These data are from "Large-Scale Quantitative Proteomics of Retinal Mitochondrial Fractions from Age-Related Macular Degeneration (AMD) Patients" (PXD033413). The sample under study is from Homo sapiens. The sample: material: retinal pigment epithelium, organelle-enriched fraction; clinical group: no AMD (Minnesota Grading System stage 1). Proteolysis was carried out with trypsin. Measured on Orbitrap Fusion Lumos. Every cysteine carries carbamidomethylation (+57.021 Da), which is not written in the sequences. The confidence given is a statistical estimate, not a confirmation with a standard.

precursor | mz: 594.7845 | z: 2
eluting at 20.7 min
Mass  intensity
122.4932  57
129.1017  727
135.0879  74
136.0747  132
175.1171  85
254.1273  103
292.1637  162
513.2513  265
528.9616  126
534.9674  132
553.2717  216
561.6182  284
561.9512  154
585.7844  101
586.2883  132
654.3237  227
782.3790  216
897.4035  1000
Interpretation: YKDQTGGYTR
Certainty: 99%
Also possible: n/a
Molecular formula: C51H77N15O18; Calculated mass: 1187.5571 Da; Precursor error: -2.2 ppm; Intensity explained: 60%; Bonds covered: 6 of 9; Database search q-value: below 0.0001; Source protein: Large ribosomal subunit protein bL17m (MRPL17, Q9NRX2); Location: 97-106; Residues the ladder does not order: G6-T9
Annotation: {"136.0747": "imm(Y)", "175.1171": "y_1", "292.1637": "b_2", "513.2513": "y_9^2", "553.2717": "y_5", "585.7844": "parent-H2O^2", "586.2883": "parent-H2O^2 M+1", "654.3237": "y_6", "782.3790": "y_7", "897.4035": "y_8"}